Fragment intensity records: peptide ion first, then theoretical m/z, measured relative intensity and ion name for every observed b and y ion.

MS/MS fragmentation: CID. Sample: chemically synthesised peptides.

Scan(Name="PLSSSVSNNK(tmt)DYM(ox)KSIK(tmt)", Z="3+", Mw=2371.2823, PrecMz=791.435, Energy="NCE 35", ms2={376.276: (60, "y1"), 507.796: (999, "y6^2+"), 565.310: (320, "y7^2+"), 658.341: (170, "b7"), 743.939: (20, "y8^2+"), 761.391: (30, "b12^2+"), 772.384: (40, "b8"), 857.982: (110, "y10^2+"), 901.498: (10, "y11^2+"), 999.014: (30, "b16^2+"), 1014.586: (80, "y6"), 1129.612: (20, "y7"), 1243.684: (210, "b10"), 1358.711: (400, "b11")})

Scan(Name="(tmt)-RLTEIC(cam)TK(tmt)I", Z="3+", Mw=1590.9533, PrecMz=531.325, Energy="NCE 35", ms2={193.639: (39, "b1^2+"), 295.707: (39, "y3^2+"), 300.705: (196, "b3^2+"), 365.226: (999, "b4^2+"), 375.723: (59, "y4^2+"), 386.271: (98, "b1"), 421.768: (353, "b5^2+"), 432.265: (39, "y5^2+"), 489.360: (627, "y2"), 496.786: (39, "y6^2+"), 499.355: (372, "b2"), 501.784: (706, "b6^2+"), 552.308: (176, "b7^2+"), 590.407: (666, "y3"), 600.403: (39, "b3"), 729.446: (118, "b4"), 730.937: (137, "b8^2+"), 750.438: (608, "y4"), 842.530: (137, "b5"), 863.522: (255, "y5"), 1093.612: (39, "y7")})

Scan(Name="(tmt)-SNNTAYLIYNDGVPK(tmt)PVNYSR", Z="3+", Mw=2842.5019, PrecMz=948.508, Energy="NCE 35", ms2={425.214: (10, "y3"), 431.245: (20, "b2"), 539.257: (30, "y4"), 545.288: (20, "b3"), 595.348: (619, "y8^2+"), 644.882: (30, "y9^2+"), 646.336: (40, "b4"), 673.393: (999, "y10^2+"), 717.373: (130, "b5"), 730.907: (40, "y11^2+"), 735.378: (160, "y6"), 787.928: (50, "y12^2+"), 869.460: (20, "y13^2+"), 880.436: (160, "b6"), 926.002: (20, "y14^2+"), 993.520: (170, "b7"), 1055.073: (40, "b15^2+"), 1092.636: (20, "y7"), 1106.604: (190, "b8"), 1153.133: (10, "b17^2+"), 1189.689: (370, "y8"), 1264.161: (10, "y20^2+"), 1269.668: (60, "b9"), 1288.757: (10, "y9"), 1291.686: (20, "b19^2+"), 1335.202: (10, "b20^2+"), 1345.779: (230, "y10"), 1383.711: (20, "b10"), 1460.806: (20, "y11"), 1498.738: (240, "b11"), 1555.759: (10, "b12"), 1574.849: (20, "y12"), 1654.827: (50, "b13"), 1737.912: (20, "y13")})

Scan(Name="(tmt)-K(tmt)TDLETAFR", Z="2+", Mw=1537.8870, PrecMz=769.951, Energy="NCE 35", ms2={322.187: (30, "y2"), 393.224: (30, "y3"), 458.797: (20, "b4^2+"), 476.740: (10, "y8^2+"), 494.272: (270, "y4"), 523.318: (80, "b5^2+"), 573.842: (80, "b6^2+"), 587.428: (150, "b1"), 609.361: (220, "b7^2+"), 623.315: (30, "y5"), 682.895: (240, "b8^2+"), 688.476: (30, "b2"), 736.399: (999, "y6"), 803.503: (869, "b3"), 851.426: (40, "y7"), 916.587: (30, "b4"), 952.473: (110, "y8"), 1045.629: (300, "b5"), 1146.677: (20, "b6"), 1217.714: (60, "b7"), 1364.783: (170, "b8")})

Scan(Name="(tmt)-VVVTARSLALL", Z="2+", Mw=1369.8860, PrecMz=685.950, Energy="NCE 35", ms2={245.186: (20, "y2"), 329.239: (220, "b1"), 372.242: (20, "y7^2+"), 422.766: (10, "y8^2+"), 428.307: (280, "b2"), 429.307: (30, "y4"), 471.800: (50, "b7^2+"), 472.300: (30, "y9^2+"), 527.375: (180, "b3"), 528.342: (140, "b8^2+"), 563.861: (290, "b9^2+"), 620.403: (999, "b10^2+"), 628.423: (220, "b4"), 699.460: (40, "b5"), 743.477: (60, "y7"), 844.525: (150, "y8"), 855.561: (20, "b6"), 942.593: (10, "b7"), 943.594: (250, "y9"), 1042.662: (500, "y10"), 1055.677: (20, "b8"), 1126.715: (80, "b9"), 1239.799: (10, "b10")})

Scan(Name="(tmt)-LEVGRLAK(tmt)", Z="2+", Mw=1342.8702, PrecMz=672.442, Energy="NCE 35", ms2={343.254: (310, "b1"), 358.753: (30, "y4^2+"), 376.276: (539, "y1"), 387.263: (30, "y5^2+"), 392.748: (100, "b5^2+"), 436.798: (999, "y6^2+"), 447.313: (210, "y2"), 449.290: (20, "b6^2+"), 472.297: (749, "b2"), 484.808: (90, "b7^2+"), 501.319: (130, "y7^2+"), 560.397: (500, "y3"), 571.365: (260, "b3"), 628.387: (360, "b4"), 716.498: (80, "y4"), 773.519: (280, "y5"), 784.488: (360, "b5"), 872.588: (749, "y6"), 897.572: (60, "b6"), 968.609: (420, "b7"), 1001.630: (549, "y7")})

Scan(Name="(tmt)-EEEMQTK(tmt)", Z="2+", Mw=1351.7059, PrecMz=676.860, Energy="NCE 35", ms2={359.213: (441, "b1"), 376.276: (588, "y1"), 433.236: (118, "y5^2+"), 477.323: (500, "y2"), 488.255: (529, "b2"), 497.757: (15, "y6^2+"), 605.382: (397, "y3"), 617.298: (999, "b3"), 736.422: (779, "y4"), 748.339: (426, "b4"), 865.465: (602, "y5"), 876.397: (441, "b5"), 977.445: (279, "b6"), 994.508: (617, "y6")})

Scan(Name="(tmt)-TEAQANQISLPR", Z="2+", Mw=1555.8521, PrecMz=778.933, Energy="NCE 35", ms2={272.172: (200, "y2"), 331.218: (250, "b1"), 385.256: (100, "y3"), 414.240: (25, "y7^2+"), 460.260: (749, "b2"), 472.288: (275, "y4"), 513.788: (175, "y9^2+"), 531.298: (375, "b3"), 549.307: (50, "y10^2+"), 585.372: (275, "y5"), 659.356: (849, "b4"), 713.430: (225, "y6"), 730.393: (575, "b5"), 827.473: (400, "y7"), 844.436: (350, "b6"), 898.510: (549, "y8"), 972.495: (575, "b7"), 1026.569: (475, "y9"), 1085.579: (375, "b8"), 1097.606: (999, "y10"), 1172.611: (300, "b9"), 1226.649: (475, "y11"), 1285.695: (250, "b10"), 1382.748: (175, "b11")})